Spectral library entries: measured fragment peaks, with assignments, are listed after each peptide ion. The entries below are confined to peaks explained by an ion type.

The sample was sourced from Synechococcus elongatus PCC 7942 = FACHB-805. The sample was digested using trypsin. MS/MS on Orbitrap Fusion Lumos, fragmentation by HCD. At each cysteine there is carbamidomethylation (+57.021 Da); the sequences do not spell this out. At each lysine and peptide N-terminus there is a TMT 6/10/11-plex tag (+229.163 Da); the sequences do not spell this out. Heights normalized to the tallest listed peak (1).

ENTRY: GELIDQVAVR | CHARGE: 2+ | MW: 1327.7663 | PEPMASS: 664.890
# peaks
112.087;0.153 immonium R-NH3
158.093;0.162 y1-NH3+
175.119;1.000 y1+
230.171;0.857 tag ion
257.161;0.083 y2-NH3+
287.193;0.090 b1+
416.235;0.179 b2+
529.319;0.215 b3+
572.353;0.428 y5+
642.404;0.173 b4+
757.431;0.405 b5+
885.489;0.278 b6+
913.550;0.089 y8+
984.558;0.098 b7+
1055.596;0.098 b8+
Estimated confidence: high

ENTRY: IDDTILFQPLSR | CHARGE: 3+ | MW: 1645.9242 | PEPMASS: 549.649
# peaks
120.081;1.000 immonium F
158.092;0.101 y1-NH3+
175.119;0.340 y1+
215.139;0.116 internal-TI
230.170;0.156 tag ion
245.124;0.075 y2-NH3+
262.151;0.086 y2+
276.134;0.080 internal-FQ
343.255;0.149 b1+
375.236;0.107 y3+
455.262;0.173 y4-NH3+
458.282;0.114 b2+
472.288;0.792 y4+
573.308;0.544 b3+
583.319;0.151 y5-NH3+
600.346;0.266 y5+
646.359;0.114 a4+
656.345;0.161 b4-H2O+
674.356;0.851 b4+
747.414;0.587 y6+
759.446;0.197 a5+
787.440;0.592 b5+
860.500;0.271 y7+
900.524;0.228 b6+
Estimated confidence: high

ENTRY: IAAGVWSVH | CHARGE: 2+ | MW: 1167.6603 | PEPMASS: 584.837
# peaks
110.071;0.342 immonium H
156.077;0.972 y1+
159.092;0.210 immonium W
230.171;1.000 tag ion
255.146;0.117 y2+
315.260;0.217 a1+
343.255;0.347 b1+
414.292;0.075 b2+
485.329;0.066 b3+
542.351;0.221 b4+
613.424;0.103 a5+
641.419;0.315 b5+
896.520;0.063 b7-H2O+
914.531;0.123 b7+
Estimated confidence: high

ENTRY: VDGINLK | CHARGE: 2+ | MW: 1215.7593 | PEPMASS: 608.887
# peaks
230.170;1.000 tag ion
301.244;0.150 a1+
329.239;0.171 b1+
376.275;0.237 y1+
444.265;0.194 b2+
489.361;0.078 y2+
501.287;0.078 b3+
586.378;0.072 y3-NH3+
603.402;0.102 y3+
614.371;0.093 b4+
728.416;0.110 b5+
773.507;0.162 y5+
888.536;0.145 y6+
889.550;0.072 y6+ 13C
Estimated confidence: high